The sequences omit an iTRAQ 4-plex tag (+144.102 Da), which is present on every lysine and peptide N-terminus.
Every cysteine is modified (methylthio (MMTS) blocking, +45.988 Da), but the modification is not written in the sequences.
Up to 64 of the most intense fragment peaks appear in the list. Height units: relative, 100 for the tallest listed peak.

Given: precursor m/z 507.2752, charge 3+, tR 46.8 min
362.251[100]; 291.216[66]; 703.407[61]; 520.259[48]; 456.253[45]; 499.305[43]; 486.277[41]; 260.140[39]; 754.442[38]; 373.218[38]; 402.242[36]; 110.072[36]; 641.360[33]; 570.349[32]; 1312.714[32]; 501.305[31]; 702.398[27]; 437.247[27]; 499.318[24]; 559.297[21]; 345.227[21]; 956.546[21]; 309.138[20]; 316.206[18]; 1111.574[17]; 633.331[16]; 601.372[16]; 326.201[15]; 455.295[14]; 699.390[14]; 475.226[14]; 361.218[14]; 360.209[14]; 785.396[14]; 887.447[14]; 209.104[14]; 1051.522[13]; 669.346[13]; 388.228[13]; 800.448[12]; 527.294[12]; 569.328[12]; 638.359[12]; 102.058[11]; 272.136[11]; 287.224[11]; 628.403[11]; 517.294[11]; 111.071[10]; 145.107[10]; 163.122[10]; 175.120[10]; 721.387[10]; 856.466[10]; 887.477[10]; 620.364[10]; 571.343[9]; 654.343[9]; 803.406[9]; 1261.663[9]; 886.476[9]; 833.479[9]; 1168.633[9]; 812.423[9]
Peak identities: y1 +K at 291.216; y2 +A at 362.251; y3 +H at 499.305; y4 +A at 570.349; y5 +E at 699.390; y6 +T at 800.448; y7 +S at 887.477; b1 +D at 260.140; b2 +L at 373.218; b3 +M(+15.99) at 520.259; b4 +L at 633.331; b6-H2O at 803.406; a2 at 345.227; immonium H at 110.072
Rank 1: DLM(+15.99)LSTEAHAK (prob. 0.99)
Calculated monoisotopic mass: 1518.7956 Da; Precursor error: +5.4 ppm; Explained intensity: 35%; Cleavages seen: 10 of 10; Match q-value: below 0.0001; Protein match: Uncharacterized protein (DN052_09045, A0A2W1K234); Taxon: Acidithiobacillus ferrooxidans; Precursor neutral mass: 1518.804 Da; Order not fixed by the main ion series: none

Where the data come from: Sample organism: Acidithiobacillus ferrooxidans ATCC 53993. Sample details: strain: ATCC 53993; material: cells; itraq mix: control (114), adapted to 100 mM CdSO4 (115), 60 min shock in 75 mM CdSO4 (116). The proteins were cleaved with trypsin. MS used: TripleTOF 5600.